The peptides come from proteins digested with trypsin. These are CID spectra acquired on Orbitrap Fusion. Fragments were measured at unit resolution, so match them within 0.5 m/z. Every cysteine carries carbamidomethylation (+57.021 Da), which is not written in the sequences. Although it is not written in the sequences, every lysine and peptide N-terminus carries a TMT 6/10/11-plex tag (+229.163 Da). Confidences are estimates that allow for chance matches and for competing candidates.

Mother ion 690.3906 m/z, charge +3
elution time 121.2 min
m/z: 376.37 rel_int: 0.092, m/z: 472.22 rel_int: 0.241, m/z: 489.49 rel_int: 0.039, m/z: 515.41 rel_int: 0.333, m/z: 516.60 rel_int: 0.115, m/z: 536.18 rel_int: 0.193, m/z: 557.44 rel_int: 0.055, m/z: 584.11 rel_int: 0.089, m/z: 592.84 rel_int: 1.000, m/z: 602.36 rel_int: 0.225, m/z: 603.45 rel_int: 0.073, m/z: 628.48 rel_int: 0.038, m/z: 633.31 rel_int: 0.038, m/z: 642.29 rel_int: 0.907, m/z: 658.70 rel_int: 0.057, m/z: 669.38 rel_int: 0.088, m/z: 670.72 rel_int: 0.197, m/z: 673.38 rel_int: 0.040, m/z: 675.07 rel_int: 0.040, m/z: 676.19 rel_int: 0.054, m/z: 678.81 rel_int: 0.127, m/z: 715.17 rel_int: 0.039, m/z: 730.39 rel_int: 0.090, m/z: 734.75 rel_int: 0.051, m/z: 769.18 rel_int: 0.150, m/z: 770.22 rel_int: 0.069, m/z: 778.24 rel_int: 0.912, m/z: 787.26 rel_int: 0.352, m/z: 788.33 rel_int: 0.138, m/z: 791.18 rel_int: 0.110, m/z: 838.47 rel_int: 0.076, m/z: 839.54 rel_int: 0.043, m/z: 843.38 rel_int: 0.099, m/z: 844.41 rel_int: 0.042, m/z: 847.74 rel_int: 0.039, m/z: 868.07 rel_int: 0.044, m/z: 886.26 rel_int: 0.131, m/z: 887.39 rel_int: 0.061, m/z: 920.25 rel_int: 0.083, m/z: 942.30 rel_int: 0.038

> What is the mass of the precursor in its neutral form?
Take the m/z, subtract 1.00728, multiply what remains by 3, and you get 2068.150 Da.

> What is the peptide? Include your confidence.
1. TILSAQVQLVGQSPGEGR	very high

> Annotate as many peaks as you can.
515.41 y5, 516.60 y5 iso1, 557.44 b3, 592.84 b9^2, 602.36 y6, 603.45 y6 iso1, 642.29 b10^2, 670.72 b11^2, 730.39 y7, 769.18 b13-H2O^2 or y8-H2O, 778.24 b13^2, 787.26 y8, 788.33 y8 iso1, 843.38 b6, 844.41 b6 iso1, 886.26 y9, 887.39 y9 iso1